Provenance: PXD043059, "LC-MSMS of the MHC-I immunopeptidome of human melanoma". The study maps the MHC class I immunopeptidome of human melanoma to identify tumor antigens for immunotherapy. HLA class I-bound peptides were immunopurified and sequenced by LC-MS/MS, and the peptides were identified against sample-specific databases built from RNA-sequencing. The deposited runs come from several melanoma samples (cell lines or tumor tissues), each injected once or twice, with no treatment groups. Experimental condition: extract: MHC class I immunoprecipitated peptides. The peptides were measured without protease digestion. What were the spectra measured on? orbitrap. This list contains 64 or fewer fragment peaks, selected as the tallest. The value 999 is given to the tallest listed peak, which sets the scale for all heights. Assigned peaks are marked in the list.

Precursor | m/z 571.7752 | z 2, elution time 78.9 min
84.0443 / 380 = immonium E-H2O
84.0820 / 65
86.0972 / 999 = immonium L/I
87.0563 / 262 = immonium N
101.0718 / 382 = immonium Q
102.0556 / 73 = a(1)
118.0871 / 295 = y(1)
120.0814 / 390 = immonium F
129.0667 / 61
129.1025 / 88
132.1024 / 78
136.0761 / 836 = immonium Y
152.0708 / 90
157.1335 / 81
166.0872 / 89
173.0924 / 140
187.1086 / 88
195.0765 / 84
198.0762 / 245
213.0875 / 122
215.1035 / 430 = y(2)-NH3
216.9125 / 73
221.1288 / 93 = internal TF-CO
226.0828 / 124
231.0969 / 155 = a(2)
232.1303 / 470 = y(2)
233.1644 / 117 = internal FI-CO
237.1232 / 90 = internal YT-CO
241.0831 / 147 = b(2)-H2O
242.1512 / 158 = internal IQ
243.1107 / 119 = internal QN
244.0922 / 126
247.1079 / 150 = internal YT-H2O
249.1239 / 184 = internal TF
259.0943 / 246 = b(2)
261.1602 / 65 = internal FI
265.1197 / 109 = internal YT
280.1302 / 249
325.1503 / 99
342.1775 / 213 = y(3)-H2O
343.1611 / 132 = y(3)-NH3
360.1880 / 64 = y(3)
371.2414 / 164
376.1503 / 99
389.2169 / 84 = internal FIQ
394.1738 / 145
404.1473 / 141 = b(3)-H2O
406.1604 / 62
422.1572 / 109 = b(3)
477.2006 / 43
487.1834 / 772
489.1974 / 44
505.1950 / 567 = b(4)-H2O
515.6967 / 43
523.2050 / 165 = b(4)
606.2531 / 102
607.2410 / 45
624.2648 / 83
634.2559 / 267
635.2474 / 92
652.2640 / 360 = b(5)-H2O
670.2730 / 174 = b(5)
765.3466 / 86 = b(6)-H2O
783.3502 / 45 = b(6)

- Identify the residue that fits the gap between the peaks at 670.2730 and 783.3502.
  The residue mass of leucine or isoleucine (L/I) is 113.0841, which matches the gap of 113.0772.

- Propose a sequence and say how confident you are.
  #1 EEYTFIQNV, probability 0.99

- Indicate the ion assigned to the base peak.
  At m/z 86.0972: immonium L/I, corresponding to the immonium ion of leucine or isoleucine.

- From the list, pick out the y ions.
  y1, y2 and y3.

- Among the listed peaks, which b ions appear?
  b2, b3, b4, b5 and b6.